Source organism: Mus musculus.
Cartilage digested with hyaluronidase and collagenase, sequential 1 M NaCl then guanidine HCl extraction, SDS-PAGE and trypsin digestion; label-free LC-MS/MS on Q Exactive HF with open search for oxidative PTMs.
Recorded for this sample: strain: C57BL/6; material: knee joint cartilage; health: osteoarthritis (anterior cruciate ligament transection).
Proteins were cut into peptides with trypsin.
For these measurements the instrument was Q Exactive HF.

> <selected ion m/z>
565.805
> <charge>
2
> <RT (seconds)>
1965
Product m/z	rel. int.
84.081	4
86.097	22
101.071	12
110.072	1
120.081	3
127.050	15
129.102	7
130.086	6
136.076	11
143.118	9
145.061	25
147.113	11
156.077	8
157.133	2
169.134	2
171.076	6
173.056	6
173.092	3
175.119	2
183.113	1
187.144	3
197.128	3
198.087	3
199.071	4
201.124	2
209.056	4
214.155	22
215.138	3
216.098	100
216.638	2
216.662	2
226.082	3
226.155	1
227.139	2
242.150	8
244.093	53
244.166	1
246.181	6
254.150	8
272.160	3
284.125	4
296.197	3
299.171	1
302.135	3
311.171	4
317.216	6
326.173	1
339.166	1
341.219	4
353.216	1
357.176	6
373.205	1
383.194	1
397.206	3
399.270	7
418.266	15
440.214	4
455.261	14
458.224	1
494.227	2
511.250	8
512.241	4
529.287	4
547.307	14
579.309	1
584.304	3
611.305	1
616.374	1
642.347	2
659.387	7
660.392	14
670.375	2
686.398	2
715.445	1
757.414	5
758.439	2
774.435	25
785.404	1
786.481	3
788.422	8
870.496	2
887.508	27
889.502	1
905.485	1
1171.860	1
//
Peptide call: (cam)-DALNIETAVK
Est. probability: 0.85
Alternative assignments: D(cam)ALNIETAVK - 0.05
The site of the modification is ambiguous.
Molecular formula: C48H83N13O18; Share of listed intensity explained: 59%; Backbone bonds with an ion: 9 of 9; Stretches of unproven order: none
Peak annotations, taking the likeliest candidate: y1 +K at 147.113 | y2 +V at 246.181 | y3 +A at 317.216 | y4 +T at 418.266 | y5 +E at 547.307 | y6 +I at 660.392 | y7 +N at 774.435 | b1 +(cam)-D at 173.056 | b2 +A at 244.093 | b3 +L at 357.176 | b5 +NI at 584.304 | y1-H2O at 129.102 | y1-NH3 at 130.086 | y7-NH3 at 757.414 | y8-NH3 at 870.496 | b2-H2O at 226.082 | b3-H2O at 339.166 | a1 at 145.061 | a2 at 216.098 | internal TA at 173.092 | internal TAV-H2O at 254.150 | internal TAV at 272.160 | internal ETA-H2O at 284.125 | internal ALN at 299.171 | internal ETA at 302.135 | internal LNI at 341.219 | internal NIET at 458.224 | immonium K-NH3 at 84.081 | immonium L/I at 86.097